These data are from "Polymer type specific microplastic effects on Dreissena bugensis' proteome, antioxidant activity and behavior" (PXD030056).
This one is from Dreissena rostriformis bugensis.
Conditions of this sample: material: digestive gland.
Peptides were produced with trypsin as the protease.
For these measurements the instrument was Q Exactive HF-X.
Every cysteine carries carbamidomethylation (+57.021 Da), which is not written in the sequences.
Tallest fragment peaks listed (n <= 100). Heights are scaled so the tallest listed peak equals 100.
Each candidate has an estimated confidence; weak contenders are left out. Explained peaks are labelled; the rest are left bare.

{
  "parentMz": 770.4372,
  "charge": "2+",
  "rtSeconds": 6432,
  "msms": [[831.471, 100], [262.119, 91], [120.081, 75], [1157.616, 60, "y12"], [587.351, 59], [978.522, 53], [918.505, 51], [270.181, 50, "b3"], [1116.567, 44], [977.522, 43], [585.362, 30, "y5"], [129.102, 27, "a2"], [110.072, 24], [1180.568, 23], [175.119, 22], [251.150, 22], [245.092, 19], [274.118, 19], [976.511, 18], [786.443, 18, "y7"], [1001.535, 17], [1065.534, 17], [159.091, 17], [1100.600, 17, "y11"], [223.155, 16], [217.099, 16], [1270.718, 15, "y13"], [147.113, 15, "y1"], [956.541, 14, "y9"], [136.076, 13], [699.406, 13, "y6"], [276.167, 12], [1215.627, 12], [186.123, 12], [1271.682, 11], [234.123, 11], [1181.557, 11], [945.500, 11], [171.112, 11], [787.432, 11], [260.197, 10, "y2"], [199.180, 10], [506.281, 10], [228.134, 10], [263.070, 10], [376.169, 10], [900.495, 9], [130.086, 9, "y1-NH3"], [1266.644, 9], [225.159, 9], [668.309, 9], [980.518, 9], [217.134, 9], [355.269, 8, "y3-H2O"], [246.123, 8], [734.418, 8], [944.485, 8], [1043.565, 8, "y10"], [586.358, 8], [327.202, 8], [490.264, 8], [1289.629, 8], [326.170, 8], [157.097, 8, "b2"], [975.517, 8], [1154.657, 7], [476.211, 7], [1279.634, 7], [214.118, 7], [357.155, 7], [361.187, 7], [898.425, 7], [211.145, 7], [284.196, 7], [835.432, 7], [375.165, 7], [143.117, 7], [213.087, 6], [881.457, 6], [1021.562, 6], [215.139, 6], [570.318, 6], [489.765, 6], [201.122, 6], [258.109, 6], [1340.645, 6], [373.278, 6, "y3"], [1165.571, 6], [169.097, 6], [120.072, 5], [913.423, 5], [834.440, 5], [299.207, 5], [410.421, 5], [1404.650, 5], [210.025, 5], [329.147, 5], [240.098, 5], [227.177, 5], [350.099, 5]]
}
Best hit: VGIIGGSGLSNPDILK
Probability: 0.99
Not ruled out: none
Error: -4.5 ppm | Intensity explained: 20% | Bonds covered: 12 of 15 | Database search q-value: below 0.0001 | Protein match: S-methyl-5'-thioadenosine phosphorylase (DPMN_177106, A0A9D4IHI9) | Precursor neutral mass: 1538.860 Da | Order not fixed by the main ion series: V1-G2, G8-L9, P12-D13